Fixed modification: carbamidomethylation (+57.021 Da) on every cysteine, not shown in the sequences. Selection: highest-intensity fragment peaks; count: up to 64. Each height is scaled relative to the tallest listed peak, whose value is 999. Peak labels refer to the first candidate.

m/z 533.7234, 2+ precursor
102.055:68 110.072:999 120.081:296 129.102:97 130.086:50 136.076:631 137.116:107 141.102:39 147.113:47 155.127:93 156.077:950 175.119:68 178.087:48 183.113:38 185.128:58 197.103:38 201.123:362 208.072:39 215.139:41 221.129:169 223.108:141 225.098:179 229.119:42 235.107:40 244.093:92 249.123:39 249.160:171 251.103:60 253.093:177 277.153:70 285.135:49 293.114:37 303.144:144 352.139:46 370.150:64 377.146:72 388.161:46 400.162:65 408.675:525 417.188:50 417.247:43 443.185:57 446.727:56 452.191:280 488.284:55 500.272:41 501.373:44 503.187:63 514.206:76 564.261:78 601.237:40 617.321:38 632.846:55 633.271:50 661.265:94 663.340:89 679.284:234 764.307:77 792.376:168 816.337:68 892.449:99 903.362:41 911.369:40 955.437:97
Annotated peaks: 110.072 [imm. H] | 156.077 [y(1)] | 136.076 [imm. Y] | 408.675 [y(6)^2] | 120.081 [imm. F] | 452.191 [y(7)^2] | 679.284 [y(5)] | 225.098 [SH internal] | 253.093 [HD internal] | 303.144 [y(2)] | 223.108 [a(2)] | 661.265 [y(5)-H2O] | 564.261 [y(4)] | 764.307 [b(6)] | 514.206 [HDFN internal] | 377.146 [DFN internal] | 816.337 [y(6)] | 400.162 [y(3)-NH3] | 370.150 [b(3)-H2O] | 503.187 [b(4)] | 251.103 [b(2)] | 443.185 [y(7)-H2O^2] | 417.188 [y(3)] | 285.135 [y(2)-H2O] | 388.161 [b(3)] | 911.369 [b(7)] | 197.103 [SH-CO internal]
Match: YSHDFNFH
Reliability: 99%
Formula: C50H59N13O14; Monoisotopic mass: 1065.4304 Da; Mass error: +1.7 ppm; Bond coverage: 7 of 7; Residues the ladder does not order: none

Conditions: This sample is of Homo sapiens origin. Recorded for this sample: material: formalin-fixed paraffin-embedded tumor tissue; clinical group: diffuse large B-cell lymphoma; mixed: patient tumor and super-SILAC cell line standard; extract: tryptic peptides, strong anion exchange fractionation. Fragmentation mode: HCD.